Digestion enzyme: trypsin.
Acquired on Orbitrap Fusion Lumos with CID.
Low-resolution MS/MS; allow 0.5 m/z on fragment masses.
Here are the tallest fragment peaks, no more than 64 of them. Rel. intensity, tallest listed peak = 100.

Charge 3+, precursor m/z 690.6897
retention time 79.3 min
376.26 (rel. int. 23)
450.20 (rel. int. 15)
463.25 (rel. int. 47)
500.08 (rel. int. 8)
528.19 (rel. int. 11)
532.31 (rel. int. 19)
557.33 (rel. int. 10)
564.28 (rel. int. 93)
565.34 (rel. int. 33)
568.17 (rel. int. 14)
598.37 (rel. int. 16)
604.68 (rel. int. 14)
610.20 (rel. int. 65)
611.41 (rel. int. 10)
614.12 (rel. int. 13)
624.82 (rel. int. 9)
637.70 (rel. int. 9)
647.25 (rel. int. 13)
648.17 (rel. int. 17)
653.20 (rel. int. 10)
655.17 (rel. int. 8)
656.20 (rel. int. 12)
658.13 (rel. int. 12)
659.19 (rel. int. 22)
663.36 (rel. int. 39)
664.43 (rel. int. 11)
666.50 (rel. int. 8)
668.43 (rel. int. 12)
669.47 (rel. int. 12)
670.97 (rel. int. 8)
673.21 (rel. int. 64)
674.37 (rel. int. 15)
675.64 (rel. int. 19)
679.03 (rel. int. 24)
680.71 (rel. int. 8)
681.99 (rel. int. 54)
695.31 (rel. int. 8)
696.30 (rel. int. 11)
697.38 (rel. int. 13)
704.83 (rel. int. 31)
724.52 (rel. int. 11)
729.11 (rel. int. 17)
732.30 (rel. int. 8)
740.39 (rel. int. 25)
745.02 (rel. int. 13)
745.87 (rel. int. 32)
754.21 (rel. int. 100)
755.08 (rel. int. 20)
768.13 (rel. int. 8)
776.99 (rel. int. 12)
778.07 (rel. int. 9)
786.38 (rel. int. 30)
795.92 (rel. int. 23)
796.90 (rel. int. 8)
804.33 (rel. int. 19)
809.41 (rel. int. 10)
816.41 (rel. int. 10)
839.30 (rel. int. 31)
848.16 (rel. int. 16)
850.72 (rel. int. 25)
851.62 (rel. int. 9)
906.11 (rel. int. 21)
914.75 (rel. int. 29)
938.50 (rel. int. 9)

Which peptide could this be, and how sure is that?
LEQENDDLAHELVTSK(tmt)
Match confidence: 99%

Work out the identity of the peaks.
y1: 376.26
y2: 463.25
y3: 564.28
y4: 663.36
y8++: 557.33
y12++: 786.38
y14+++: 610.20
b13++: 754.21
b14++: 804.33
y11++ or b6: 729.11
y3 isotope: 565.34
y4 isotope: 664.43

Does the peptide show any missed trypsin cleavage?
None present.

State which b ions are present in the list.
b13 and b14.

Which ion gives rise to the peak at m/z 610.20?
The peak at m/z 610.20 is assigned to y14+++, which represents the last 14 residues (QENDDLAHELVTSK), charge 3+.